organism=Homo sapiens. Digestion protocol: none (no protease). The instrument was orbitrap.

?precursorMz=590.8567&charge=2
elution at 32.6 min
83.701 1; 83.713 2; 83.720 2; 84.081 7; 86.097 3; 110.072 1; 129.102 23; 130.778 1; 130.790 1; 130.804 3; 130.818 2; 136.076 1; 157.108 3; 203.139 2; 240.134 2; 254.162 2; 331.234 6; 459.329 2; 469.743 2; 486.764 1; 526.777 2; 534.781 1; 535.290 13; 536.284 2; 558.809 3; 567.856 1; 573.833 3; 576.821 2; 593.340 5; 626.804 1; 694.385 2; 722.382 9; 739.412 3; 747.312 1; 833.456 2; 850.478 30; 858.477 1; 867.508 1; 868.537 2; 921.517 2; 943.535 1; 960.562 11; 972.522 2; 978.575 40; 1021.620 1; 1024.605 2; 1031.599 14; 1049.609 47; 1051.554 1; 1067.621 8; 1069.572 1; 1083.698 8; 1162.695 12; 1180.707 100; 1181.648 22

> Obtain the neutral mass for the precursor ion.
Neutral mass = 2 × (m/z − 1.00728) = 1179.699 Da.

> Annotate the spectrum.
prec = 1180.707, b(9) = 1049.609, b(8) = 978.575, b(7) = 850.478, b(9)-H2O = 1031.599, b(8)-H2O = 960.562, b(6) = 722.382, Imm-K-NH3 = 84.081, y(3) = 331.234, b(5) = 593.340, Imm-L/I = 86.097, a(6) = 694.385, y(4) = 459.329, b(2) = 254.162, y(9) = 1024.605, b(7)-NH3 = 833.456, y(2) = 203.139, a(9) = 1021.620

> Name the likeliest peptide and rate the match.
RPPLEEKKAL (0.99)

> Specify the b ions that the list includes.
b2, b5, b6, b7, b8 and b9.

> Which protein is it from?
Pleckstrin homology domain-containing family A member 2 (PLEKHA2, Q9HB19), residues 335 to 344.